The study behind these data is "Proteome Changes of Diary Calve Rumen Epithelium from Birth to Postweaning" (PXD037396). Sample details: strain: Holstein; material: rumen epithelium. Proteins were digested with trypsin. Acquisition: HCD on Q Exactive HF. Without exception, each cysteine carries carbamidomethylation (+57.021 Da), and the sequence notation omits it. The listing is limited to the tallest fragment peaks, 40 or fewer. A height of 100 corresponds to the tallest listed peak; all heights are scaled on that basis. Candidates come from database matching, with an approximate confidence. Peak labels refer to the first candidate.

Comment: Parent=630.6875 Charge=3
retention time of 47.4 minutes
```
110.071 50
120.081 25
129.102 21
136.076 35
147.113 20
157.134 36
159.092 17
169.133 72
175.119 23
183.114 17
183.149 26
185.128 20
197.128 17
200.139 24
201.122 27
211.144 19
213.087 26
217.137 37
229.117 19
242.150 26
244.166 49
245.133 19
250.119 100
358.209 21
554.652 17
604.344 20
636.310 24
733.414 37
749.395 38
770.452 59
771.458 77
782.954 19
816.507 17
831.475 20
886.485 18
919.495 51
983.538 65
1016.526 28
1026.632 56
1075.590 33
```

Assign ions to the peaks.
110.07 = Imm-H | 120.08 = Imm-F | 129.10 = y(1)-H2O | 147.11 = y(1) | 201.12 = a(2) | 229.12 = b(2) | 244.17 = y(2) | 358.21 = y(3) | 554.65 = y(15)³⁺ | 604.34 = y(5) | 636.31 = internal PVSNTH | 733.41 = y(13)²⁺ | 782.95 = y(14)²⁺ | 816.51 = y(7) | 831.48 = y(15)²⁺ | 1026.63 = y(9)

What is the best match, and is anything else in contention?
IDPVSNTHPLLVFVNPK - 99%